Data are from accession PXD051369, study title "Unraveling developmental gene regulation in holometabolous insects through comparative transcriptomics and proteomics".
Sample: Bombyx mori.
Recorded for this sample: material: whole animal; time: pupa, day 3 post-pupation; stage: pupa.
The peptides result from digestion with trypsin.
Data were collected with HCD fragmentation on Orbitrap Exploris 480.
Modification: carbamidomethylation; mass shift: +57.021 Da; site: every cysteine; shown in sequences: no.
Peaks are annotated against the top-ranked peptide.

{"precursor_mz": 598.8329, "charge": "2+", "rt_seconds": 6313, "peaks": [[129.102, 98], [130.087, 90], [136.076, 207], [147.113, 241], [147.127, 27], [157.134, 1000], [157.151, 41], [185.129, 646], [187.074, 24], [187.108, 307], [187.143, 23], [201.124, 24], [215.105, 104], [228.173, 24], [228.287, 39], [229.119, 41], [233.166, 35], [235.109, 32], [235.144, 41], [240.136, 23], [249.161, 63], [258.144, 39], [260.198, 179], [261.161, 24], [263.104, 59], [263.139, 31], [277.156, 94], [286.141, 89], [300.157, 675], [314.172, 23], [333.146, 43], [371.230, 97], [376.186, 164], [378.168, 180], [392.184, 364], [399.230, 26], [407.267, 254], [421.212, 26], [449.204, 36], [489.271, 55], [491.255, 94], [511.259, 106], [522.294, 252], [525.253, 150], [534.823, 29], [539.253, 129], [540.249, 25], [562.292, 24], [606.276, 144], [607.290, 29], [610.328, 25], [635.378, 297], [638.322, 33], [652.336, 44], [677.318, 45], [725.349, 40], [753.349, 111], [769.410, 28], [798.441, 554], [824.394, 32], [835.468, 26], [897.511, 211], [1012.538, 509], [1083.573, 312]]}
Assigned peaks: 147.11 -> y(1) | 260.20 -> y(2) | 407.27 -> y(3) | 522.29 -> y(4) | 635.38 -> y(5) | 798.44 -> y(6) | 897.51 -> y(7) | 1012.54 -> y(8) | 1083.57 -> y(9) | 185.13 -> b(2) | 300.16 -> b(3) | 562.29 -> b(5) | 129.10 -> y(1)-H2O | 130.09 -> y(1)-NH3 | 157.13 -> a(2) | 187.07 -> AD internal | 187.11 -> DV-CO internal | 201.12 -> LD-CO internal | 215.11 -> DV internal | 229.12 -> LD internal | 233.17 -> FI-CO internal | 235.11 -> DF-CO internal | 235.14 -> VY-CO internal | 249.16 -> YL-CO internal | 261.16 -> FI internal | 263.10 -> DF internal | 263.14 -> VY internal | 277.16 -> YL internal | 286.14 -> ADV internal | 376.19 -> LDF internal | 378.17 -> DVY internal | 392.18 -> YLD internal | 449.20 -> ADVY internal | 489.27 -> LDFI internal | 491.26 -> DVYL internal | 539.25 -> YLDF internal | 136.08 -> imm(Y)
Rank 1: LADVYLDFIK, probability 0.99
Molecular formula: C58H89N11O16
Monoisotopic mass: 1195.6489 Da
Matched intensity: 85%
Backbone bonds with an ion: 9 of 9
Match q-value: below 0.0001
Measured neutral mass: 1195.651 Da
Order not fixed by the main ion series: none